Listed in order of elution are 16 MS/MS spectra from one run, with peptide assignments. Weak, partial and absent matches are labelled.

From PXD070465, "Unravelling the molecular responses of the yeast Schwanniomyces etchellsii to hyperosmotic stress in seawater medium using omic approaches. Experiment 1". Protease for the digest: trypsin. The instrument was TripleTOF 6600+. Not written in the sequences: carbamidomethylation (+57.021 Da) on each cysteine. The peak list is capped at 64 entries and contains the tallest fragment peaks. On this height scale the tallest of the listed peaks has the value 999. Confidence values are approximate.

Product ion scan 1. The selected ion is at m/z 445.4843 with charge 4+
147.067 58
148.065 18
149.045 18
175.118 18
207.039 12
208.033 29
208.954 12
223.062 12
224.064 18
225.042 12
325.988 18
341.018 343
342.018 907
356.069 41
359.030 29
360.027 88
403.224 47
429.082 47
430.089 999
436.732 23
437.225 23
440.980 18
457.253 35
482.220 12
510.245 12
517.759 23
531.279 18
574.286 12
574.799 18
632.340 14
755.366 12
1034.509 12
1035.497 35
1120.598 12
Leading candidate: LQHESRPDAITQLDR, very likely
Peak annotations:
| m/z | ion |
|---|---|
| 175.118 | y1 |
| 403.224 | y3 |
| 531.279 | y4 |
| 632.340 | y5 |
| 1034.509 | b9 |
| 517.759 | b9(2+) |
| 574.286 | b10(2+) |
| 440.980 | prec-H2O(4+) |

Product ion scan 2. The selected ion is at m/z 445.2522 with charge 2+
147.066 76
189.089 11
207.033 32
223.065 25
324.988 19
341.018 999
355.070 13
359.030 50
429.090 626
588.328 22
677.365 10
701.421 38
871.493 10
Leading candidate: STLEALGAK, very likely
Peak annotations:
| m/z | ion |
|---|---|
| 588.328 | y6 |
| 701.421 | y7 |
| 189.089 | b2 |

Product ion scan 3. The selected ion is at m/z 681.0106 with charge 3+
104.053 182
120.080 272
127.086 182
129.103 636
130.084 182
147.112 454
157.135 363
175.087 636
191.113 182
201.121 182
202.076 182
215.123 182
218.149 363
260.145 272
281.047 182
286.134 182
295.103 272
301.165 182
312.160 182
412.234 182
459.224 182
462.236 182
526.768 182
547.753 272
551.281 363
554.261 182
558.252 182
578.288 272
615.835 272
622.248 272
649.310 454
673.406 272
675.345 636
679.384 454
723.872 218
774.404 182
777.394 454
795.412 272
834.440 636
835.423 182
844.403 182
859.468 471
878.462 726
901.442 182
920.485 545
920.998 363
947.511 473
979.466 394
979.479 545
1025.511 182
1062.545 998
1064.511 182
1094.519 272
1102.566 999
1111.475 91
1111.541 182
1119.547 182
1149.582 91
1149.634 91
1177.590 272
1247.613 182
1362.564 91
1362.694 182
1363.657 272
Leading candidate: AMGYRVVGIDGGADKGEFAK, near certain
Peak annotations:
| m/z | ion |
|---|---|
| 147.112 | y1 |
| 218.149 | y2 |
| 551.281 | y5 |
| 679.384 | y6 |
| 979.479 | y10 |
| 1094.519 | y11 |
| 547.753 | y11(2+) |
| 777.394 | b7 |
| 834.440 | b8 |
| 947.511 | b9 |
| 1062.545 | b10 |
| 1119.547 | b11 |
| 1247.613 | b13 |
| 129.103 | y1-H2O |
| 130.084 | y1-NH3 |
| 201.121 | y2-NH3 |
| 175.087 | a2 |
| 675.345 | prec-NH3(3+) |
| 462.236 | internal-KGEF |
| 104.053 | M immonium |
| 120.080 | F immonium |

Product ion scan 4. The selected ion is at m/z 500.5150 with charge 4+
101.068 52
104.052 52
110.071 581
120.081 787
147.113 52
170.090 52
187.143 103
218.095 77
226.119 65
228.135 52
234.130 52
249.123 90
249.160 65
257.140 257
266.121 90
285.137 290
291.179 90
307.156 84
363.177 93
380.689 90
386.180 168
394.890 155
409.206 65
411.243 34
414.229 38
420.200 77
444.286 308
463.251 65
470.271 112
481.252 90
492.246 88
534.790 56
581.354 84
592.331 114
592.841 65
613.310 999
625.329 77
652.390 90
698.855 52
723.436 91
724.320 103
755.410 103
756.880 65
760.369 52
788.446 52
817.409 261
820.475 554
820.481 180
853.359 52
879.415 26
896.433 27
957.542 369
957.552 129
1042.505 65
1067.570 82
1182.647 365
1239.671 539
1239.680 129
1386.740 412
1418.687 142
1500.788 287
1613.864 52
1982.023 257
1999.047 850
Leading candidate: HFTINFGPQHPAAHGVLR, very likely; alternatively HFTLNFGPQHPAAHGVLR, long shot
The I/L forms fit the peaks equally well.
Peak annotations for the leading candidate:
| m/z | ion |
|---|---|
| 444.286 | y4 |
| 581.354 | y5 |
| 291.179 | y5(2+) |
| 652.390 | y6 |
| 723.436 | y7 |
| 820.481 | y8 |
| 957.542 | y9 |
| 1182.647 | y11 |
| 394.890 | y11(3+) |
| 1239.671 | y12 |
| 1386.740 | y13 |
| 1500.788 | y14 |
| 1613.864 | y15 |
| 285.137 | b2 |
| 386.180 | b3 |
| 613.310 | b5 |
| 307.156 | b5(2+) |
| 760.369 | b6 |
| 380.689 | b6(2+) |
| 817.409 | b7 |
| 409.206 | b7(2+) |
| 1042.505 | b9 |
| 1418.687 | b13 |
| 534.790 | y10-NH3(2+) |
| 481.252 | b4-H2O |
| 896.433 | b8-H2O |
| 257.140 | a2 |
| 1999.047 | prec |
| 226.119 | internal-PQ |
| 228.135 | internal-IN |
| 249.123 | internal-FT |
| 363.177 | internal-PQH |
| 420.200 | internal-GPQH |
| 110.071 | H immonium |
| 120.081 | F immonium |

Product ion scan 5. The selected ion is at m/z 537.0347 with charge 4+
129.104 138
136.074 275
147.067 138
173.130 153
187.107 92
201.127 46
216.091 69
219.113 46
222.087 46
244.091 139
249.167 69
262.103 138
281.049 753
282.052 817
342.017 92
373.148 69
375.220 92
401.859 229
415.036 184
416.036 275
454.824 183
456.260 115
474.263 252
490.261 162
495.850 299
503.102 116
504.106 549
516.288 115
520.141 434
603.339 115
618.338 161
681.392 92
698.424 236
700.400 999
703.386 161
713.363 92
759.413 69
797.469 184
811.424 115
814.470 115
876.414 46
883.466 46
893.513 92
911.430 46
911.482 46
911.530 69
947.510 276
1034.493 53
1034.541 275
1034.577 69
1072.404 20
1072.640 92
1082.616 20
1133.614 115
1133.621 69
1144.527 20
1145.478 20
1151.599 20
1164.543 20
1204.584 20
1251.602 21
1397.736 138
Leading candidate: QKYISQYTVSPFATRPMK, very likely
Peak annotations:
| m/z | ion |
|---|---|
| 703.386 | y6 |
| 947.510 | y8 |
| 474.263 | y8(2+) |
| 1034.541 | y9 |
| 1133.614 | y10 |
| 1397.736 | y12 |
| 129.104 | y1-H2O |
| 516.288 | b4-NH3 |
| 713.363 | b12-NH3(2+) |
| 136.074 | Y immonium |

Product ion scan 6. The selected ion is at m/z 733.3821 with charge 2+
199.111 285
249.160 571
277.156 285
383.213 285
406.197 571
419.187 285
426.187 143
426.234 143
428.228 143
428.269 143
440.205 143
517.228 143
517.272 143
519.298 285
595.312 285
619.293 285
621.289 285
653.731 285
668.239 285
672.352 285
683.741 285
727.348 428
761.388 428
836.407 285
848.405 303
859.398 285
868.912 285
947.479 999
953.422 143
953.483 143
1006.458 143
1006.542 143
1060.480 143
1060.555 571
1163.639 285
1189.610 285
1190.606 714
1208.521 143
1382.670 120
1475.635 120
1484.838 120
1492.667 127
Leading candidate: YLELVSNLNEGSK, very likely
Peak annotations:
| m/z | ion |
|---|---|
| 761.388 | y7 |
| 848.405 | y8 |
| 947.479 | y9 |
| 1060.555 | y10 |
| 1189.610 | y11 |
| 595.312 | y11(2+) |
| 277.156 | b2 |
| 406.197 | b3 |
| 517.228 | y5-NH3 |
| 249.160 | a2 |

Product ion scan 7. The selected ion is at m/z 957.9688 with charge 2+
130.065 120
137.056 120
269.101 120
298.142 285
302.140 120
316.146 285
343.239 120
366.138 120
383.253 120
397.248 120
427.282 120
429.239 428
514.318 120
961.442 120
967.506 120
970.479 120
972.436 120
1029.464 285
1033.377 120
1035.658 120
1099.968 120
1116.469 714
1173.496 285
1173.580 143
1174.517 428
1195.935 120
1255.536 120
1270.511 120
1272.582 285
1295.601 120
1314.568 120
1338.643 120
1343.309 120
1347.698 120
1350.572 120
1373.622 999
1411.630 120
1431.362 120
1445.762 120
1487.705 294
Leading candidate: LSDIITVGSPEYTYNDK, very likely
Peak annotations:
| m/z | ion |
|---|---|
| 1029.464 | y8 |
| 1116.469 | y9 |
| 1173.496 | y10 |
| 1272.582 | y11 |
| 1373.622 | y12 |
| 316.146 | b3 |
| 429.239 | b4 |
| 1255.536 | y11-NH3 |
| 298.142 | b3-H2O |

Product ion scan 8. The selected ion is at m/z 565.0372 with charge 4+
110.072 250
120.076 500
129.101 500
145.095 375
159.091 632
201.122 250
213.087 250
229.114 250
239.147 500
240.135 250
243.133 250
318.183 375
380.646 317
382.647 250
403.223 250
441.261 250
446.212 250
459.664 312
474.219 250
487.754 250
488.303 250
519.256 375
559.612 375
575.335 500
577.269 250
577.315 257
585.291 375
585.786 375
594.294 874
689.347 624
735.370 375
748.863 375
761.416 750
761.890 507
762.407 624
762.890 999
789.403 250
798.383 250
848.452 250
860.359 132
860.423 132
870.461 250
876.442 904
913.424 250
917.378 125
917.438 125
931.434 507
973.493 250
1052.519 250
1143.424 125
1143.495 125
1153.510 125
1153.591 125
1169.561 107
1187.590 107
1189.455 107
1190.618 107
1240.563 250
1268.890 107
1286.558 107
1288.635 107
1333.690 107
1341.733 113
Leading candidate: QKPNLGRYDDPPDWSDILK, very likely
Peak annotations:
| m/z | ion |
|---|---|
| 488.303 | y4 |
| 575.335 | y5 |
| 761.416 | y6 |
| 876.442 | y7 |
| 973.493 | y8 |
| 559.612 | y14(3+) |
| 1187.590 | b10 |
| 594.294 | b10(2+) |
| 748.863 | b13(2+) |
| 129.101 | y1-H2O |
| 239.147 | b2-H2O |
| 240.135 | b2-NH3 |
| 1169.561 | b10-H2O |
| 585.291 | b10-H2O(2+) |
| 585.786 | b10-NH3(2+) |
| 159.091 | W immonium |

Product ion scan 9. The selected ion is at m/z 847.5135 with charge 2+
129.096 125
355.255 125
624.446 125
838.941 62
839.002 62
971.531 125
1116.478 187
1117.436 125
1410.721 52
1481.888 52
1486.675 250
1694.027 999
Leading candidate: LVGIKLVQPTEDLLR, toss-up
Peak annotations:
| m/z | ion |
|---|---|
| 971.531 | y8 |
| 1481.888 | y13 |
| 624.446 | b6 |
| 839.002 | prec-NH3(2+) |
| 1694.027 | prec |

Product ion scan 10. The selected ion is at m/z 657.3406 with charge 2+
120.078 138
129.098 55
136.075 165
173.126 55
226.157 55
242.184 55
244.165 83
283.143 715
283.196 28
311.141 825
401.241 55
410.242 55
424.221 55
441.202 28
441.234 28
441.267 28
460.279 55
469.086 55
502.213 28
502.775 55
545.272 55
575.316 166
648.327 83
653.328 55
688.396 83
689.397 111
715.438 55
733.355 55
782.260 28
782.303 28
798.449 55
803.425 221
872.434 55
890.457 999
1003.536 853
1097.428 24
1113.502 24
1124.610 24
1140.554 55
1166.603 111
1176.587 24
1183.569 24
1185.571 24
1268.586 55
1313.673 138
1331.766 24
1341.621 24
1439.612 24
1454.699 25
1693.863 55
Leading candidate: FYISDIDATLR, near certain
Peak annotations:
| m/z | ion |
|---|---|
| 575.316 | y5 |
| 688.396 | y6 |
| 803.425 | y7 |
| 890.457 | y8 |
| 1003.536 | y9 |
| 1166.603 | y10 |
| 311.141 | b2 |
| 424.221 | b3 |
| 872.434 | y8-H2O |
| 283.143 | a2 |
| 648.327 | prec-H2O(2+) |
| 1313.673 | prec |
| 120.078 | F immonium |
| 136.075 | Y immonium |

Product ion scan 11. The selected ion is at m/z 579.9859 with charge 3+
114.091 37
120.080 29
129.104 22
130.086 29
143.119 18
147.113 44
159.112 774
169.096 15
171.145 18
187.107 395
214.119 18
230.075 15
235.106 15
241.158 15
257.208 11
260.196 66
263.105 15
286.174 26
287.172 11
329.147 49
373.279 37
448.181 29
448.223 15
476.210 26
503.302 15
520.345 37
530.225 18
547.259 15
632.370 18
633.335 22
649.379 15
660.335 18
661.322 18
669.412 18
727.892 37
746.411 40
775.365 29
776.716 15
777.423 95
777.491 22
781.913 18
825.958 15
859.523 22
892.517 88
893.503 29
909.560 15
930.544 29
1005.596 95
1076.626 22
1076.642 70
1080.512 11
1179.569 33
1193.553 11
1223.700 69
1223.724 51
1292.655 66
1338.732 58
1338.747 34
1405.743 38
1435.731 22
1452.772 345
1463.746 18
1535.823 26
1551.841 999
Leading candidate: SVVNDFAIDKEFLIK, near certain
Peak annotations:
| m/z | ion |
|---|---|
| 147.113 | y1 |
| 260.196 | y2 |
| 373.279 | y3 |
| 520.345 | y4 |
| 777.491 | y6 |
| 892.517 | y7 |
| 1005.596 | y8 |
| 503.302 | y8(2+) |
| 1076.642 | y9 |
| 1223.700 | y10 |
| 1338.732 | y11 |
| 1452.772 | y12 |
| 1551.841 | y13 |
| 825.958 | y14(2+) |
| 187.107 | b2 |
| 286.174 | b3 |
| 129.104 | y1-H2O |
| 130.086 | y1-NH3 |
| 632.370 | y5-NH3 |
| 1435.731 | y12-NH3 |
| 169.096 | b2-H2O |
| 159.112 | a2 |
| 214.119 | internal-VN |
| 230.075 | internal-ND |
| 329.147 | internal-VND |
| 448.181 | internal-NDFA |
| 476.210 | internal-VNDF |
| 120.080 | F immonium |

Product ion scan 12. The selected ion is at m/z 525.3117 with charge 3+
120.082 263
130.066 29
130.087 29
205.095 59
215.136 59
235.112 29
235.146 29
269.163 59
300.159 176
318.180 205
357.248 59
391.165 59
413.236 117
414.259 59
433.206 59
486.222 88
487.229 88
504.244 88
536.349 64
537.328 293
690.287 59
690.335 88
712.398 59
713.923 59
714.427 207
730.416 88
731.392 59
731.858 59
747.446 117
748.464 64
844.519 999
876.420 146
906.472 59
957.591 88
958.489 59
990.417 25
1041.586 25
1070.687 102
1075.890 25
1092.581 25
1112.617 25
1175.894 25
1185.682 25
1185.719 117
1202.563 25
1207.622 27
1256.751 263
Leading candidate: FGIADLLPPIPHKR, near certain
Peak annotations:
| m/z | ion |
|---|---|
| 537.328 | y4 |
| 269.163 | y4(2+) |
| 844.519 | y7 |
| 957.591 | y8 |
| 1070.687 | y9 |
| 1185.719 | y10 |
| 1256.751 | y11 |
| 713.923 | y13(2+) |
| 205.095 | b2 |
| 318.180 | b3 |
| 504.244 | b5 |
| 730.416 | b7 |
| 712.398 | b7-H2O |
| 120.082 | F immonium |

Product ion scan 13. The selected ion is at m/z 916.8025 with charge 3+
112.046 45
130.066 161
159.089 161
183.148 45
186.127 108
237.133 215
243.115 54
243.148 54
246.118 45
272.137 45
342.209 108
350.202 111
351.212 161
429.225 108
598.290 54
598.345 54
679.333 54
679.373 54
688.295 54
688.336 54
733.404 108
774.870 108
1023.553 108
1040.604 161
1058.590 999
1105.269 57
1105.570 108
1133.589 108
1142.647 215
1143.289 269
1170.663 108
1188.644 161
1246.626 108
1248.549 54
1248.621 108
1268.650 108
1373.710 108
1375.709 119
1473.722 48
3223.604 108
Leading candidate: VKNTTQTSCILEWEPLDLGMATLK, toss-up
Peak annotations:
| m/z | ion |
|---|---|
| 1058.590 | y10 |
| 1373.710 | y12 |
| 342.209 | b3 |
| 1246.626 | b11 |
| 1375.709 | b12 |
| 688.336 | b12(2+) |
| 679.333 | b12-H2O(2+) |
| 159.089 | W immonium |

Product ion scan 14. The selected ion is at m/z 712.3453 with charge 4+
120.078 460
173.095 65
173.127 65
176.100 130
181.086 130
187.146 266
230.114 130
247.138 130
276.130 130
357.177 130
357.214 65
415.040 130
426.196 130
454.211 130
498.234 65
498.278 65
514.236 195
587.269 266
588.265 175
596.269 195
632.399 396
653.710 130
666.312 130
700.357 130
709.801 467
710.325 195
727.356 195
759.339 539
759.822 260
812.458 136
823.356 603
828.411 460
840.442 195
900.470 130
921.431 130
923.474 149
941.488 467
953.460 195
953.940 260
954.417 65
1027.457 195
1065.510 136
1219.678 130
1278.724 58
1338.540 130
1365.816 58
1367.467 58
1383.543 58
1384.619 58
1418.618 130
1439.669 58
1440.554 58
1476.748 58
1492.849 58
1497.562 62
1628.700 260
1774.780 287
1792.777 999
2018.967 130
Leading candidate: TLQEDIQLLFQVFEDDRGEDHNGK, very likely
Peak annotations:
| m/z | ion |
|---|---|
| 1027.457 | y9 |
| 514.236 | y9(2+) |
| 1418.618 | y12 |
| 709.801 | y12(2+) |
| 759.339 | y13(2+) |
| 823.356 | y14(2+) |
| 1792.777 | y15 |
| 2018.967 | y17 |
| 587.269 | b5 |
| 700.357 | b6 |
| 828.411 | b7 |
| 941.488 | b8 |
| 1628.700 | y14-NH3 |
| 1774.780 | y15-H2O |
| 923.474 | b8-H2O |
| 1065.510 | b18-H2O(2+) |
| 187.146 | a2 |
| 357.177 | internal-DIQ |

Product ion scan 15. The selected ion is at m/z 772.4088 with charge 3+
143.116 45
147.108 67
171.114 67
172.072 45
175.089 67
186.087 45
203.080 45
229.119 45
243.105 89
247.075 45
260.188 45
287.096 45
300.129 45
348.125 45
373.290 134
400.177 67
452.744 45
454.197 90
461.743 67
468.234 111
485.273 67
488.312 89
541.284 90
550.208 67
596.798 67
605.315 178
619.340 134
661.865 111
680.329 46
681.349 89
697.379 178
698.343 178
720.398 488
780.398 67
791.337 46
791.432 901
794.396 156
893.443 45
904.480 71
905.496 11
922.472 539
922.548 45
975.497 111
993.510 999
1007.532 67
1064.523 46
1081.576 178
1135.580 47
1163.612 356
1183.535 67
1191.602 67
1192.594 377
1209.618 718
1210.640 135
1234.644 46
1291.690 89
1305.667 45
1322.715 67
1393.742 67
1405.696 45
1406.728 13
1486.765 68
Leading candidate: LDGNIANIVNGAGLAMATMDIIK, near certain
Peak annotations:
| m/z | ion |
|---|---|
| 488.312 | y4 |
| 619.340 | y5 |
| 720.398 | y6 |
| 791.432 | y7 |
| 922.472 | y8 |
| 461.743 | y8(2+) |
| 993.510 | y9 |
| 1163.612 | y11 |
| 1234.644 | y12 |
| 1291.690 | y13 |
| 1405.696 | y14 |
| 229.119 | b2 |
| 400.177 | b4 |
| 698.343 | b7 |
| 1081.576 | b11 |
| 1209.618 | b13 |
| 1322.715 | b14 |
| 1393.742 | b15 |
| 904.480 | y8-H2O |
| 452.744 | y8-H2O(2+) |
| 975.497 | y9-H2O |
| 1486.765 | y15-H2O |
| 680.329 | b7-H2O |
| 794.396 | b8-NH3 |
| 1007.532 | b10-NH3 |
| 1064.523 | b11-NH3 |
| 1135.580 | b12-NH3 |
| 1191.602 | b13-H2O |
| 1192.594 | b13-NH3 |
| 1305.667 | b14-NH3 |
| 143.116 | internal-GL-CO |
| 171.114 | internal-GL |
| 172.072 | internal-GN |
| 186.087 | internal-AN |
| 247.075 | internal-MD |
| 287.096 | internal-DGN |
| 300.129 | internal-NGAG |
| 348.125 | internal-TMD |

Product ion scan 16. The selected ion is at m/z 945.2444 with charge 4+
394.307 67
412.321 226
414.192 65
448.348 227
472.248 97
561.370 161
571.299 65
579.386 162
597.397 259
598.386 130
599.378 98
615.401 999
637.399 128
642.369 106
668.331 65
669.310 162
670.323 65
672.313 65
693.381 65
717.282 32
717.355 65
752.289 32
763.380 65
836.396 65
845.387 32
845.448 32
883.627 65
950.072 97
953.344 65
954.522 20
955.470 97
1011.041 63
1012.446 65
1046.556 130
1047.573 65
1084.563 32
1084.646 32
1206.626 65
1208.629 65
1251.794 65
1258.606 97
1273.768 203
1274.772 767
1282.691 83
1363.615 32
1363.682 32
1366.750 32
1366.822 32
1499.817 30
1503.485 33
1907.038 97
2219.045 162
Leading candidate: KISSNEADQLGDITTLANPQSVEGIIKEFSLQFGK, toss-up
Peak annotations:
| m/z | ion |
|---|---|
| 955.470 | y8 |
| 1366.750 | y12 |
| 1907.038 | y17 |
| 1011.041 | y18(2+) |
| 1046.556 | y19(2+) |
| 845.387 | b8 |
| 1258.606 | b12 |
| 414.192 | b8-H2O(2+) |